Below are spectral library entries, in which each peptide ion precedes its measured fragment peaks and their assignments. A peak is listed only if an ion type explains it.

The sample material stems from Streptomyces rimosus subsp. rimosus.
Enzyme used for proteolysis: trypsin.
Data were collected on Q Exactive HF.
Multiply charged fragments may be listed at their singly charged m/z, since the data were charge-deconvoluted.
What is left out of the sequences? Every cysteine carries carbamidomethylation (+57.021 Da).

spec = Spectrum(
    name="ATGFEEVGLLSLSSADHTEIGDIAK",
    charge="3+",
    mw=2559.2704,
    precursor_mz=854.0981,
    ms2=[(177.103,209,"internal GF-CO"),(201.124,144,"y2-NH3"),(205.098,123,"internal GF"),(212.104,281,"b3-H2O"),(218.151,193,"y2"),(230.114,104,"b3"),(259.091,108,"internal EE"),(286.140,118,"internal EVG"),(331.236,166,"y3"),(463.182,102,"internal GFEE"),(503.287,173,"y5"),(846.462,142,"y8"),(983.519,164,"y9"),(1098.541,169,"y10"),(1169.584,172,"y11"),(1194.594,98,"y23++"),(1256.617,274,"y12"),(1326.624,159,"y13-NH3"),(1343.649,695,"y13"),(1456.736,344,"y14"),(1543.763,1000,"y15"),(1656.837,189,"y16"),(1769.918,131,"y17"),(1808.931,113,"y18-H2O"),(1826.955,812,"y18"),(1926.021,349,"y19"),(2037.060,110,"y20-H2O"),(2055.062,206,"y20"),(2184.106,158,"y21")]
)
Conf.: 0.99

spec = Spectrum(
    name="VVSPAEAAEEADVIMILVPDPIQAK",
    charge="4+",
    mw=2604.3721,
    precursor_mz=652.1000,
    ms2=[(185.093,62,"internal SP"),(185.165,34,"internal VI-CO"),(199.145,104,"b2"),(201.087,35,"internal AE"),(213.088,102,"internal PD"),(213.160,32,"internal VI"),(217.137,65,"internal IM-CO"),(245.133,71,"internal IM"),(286.139,39,"internal ADV"),(286.176,49,"b3"),(298.140,68,"internal PAE"),(329.182,67,"y3-NH3"),(339.204,104,"internal PIQ"),(346.209,66,"y3"),(358.216,42,"internal IMI"),(369.177,57,"internal PAEA"),(410.244,43,"internal PIQA"),(423.226,31,"internal PDPI"),(459.231,35,"internal DVIM"),(551.285,51,"internal PDPIQ"),(556.347,697,"y5"),(583.310,110,"b6"),(622.319,46,"internal PDPIQA"),(654.344,113,"b7"),(671.376,58,"y6"),(725.381,78,"b8"),(768.427,1000,"y7"),(854.417,34,"b9"),(867.498,144,"y8"),(980.579,112,"y9"),(1093.671,31,"y10"),(1169.536,181,"b12"),(1268.599,174,"b13")]
)
Conf.: 0.99